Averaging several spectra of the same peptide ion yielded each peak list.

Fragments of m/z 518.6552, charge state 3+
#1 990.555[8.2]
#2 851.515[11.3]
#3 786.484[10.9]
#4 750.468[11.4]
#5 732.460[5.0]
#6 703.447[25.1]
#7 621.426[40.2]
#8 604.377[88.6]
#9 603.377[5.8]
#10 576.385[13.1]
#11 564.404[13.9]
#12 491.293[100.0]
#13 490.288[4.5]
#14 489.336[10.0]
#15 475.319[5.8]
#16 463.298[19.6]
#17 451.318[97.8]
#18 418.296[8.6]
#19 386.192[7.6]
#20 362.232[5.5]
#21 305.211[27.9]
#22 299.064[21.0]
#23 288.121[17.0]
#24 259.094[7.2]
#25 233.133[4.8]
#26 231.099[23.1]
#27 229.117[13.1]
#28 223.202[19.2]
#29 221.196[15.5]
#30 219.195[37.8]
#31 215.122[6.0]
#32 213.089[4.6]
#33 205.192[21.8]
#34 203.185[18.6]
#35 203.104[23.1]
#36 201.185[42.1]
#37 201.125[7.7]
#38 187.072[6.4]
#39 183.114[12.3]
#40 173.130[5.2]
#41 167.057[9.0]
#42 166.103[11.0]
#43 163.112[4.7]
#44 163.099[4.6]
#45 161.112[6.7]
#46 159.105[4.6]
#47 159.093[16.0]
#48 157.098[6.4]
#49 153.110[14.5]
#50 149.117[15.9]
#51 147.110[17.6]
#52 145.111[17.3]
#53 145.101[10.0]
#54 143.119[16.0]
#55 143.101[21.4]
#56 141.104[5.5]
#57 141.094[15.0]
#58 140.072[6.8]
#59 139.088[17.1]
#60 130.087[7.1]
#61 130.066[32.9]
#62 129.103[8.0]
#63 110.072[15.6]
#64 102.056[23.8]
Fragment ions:
m/z 102.06: immonium E
m/z 159.09: immonium W
m/z 173.13: VT-CO internal
m/z 183.11: VT-H2O internal
m/z 187.07: EG internal
m/z 201.13: VT internal
m/z 203.10: TE-CO internal
m/z 213.09: TE-H2O internal
m/z 231.10: TE internal
m/z 288.12: TEG internal
m/z 305.21: intact tag
m/z 451.32: y1
m/z 463.30: a1
m/z 491.29: b1
m/z 564.40: y2
m/z 576.39: a2
m/z 604.38: b2
m/z 621.43: y3
m/z 703.45: b3
m/z 732.46: y4-H2O
m/z 750.47: y4
m/z 786.48: b4-H2O
m/z 851.52: y5
m/z 990.56: b6
Putative IDs:
* (+304.21)-WLVTEGLK(+304.21) (secure, 99%)
Formula: C59[13C]14H120N16[15N]2O18; Calculated monoisotopic mass: 1552.9438 Da; Backbone bonds with an ion: 7 of 7; Species: Escherichia coli; Residues the ladder does not order: none

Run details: The sample originates from Escherichia coli. The data were collected using HCD fragmentation.